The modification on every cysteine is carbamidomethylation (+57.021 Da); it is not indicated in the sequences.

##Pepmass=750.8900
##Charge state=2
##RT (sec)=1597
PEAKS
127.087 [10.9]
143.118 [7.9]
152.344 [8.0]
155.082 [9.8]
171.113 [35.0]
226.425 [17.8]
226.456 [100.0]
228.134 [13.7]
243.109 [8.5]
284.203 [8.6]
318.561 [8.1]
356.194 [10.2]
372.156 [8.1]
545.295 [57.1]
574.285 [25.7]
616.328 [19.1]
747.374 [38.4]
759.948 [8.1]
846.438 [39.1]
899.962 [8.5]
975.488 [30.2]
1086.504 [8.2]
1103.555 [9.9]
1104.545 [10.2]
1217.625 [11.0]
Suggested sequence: VALNQEVMAPEATK
Certainty: near certain, 99%
Calculated mass: 1499.7654 Da
Precursor error: +0.0 ppm
Bond coverage: 7 of 13
Organism: Homo sapiens
Observed mass: 1499.765 Da
Order taken from the database: V1-A2, L3-N4, P10-K14
Ions assigned: 545.30 -> y5, 846.44 -> y8, 747.37 -> y7, 171.11 -> b2, 975.49 -> y9, 616.33 -> y6, 228.13 -> int LN, 356.19 -> int LNQ, 1103.56 -> y10, 243.11 -> int NQ, 1086.50 -> y10-NH3, 372.16 -> int NQE, 143.12 -> a2

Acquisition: This sample is of Homo sapiens origin. Protease used: trypsin. Instrument for these spectra: Orbitrap Exploris 480.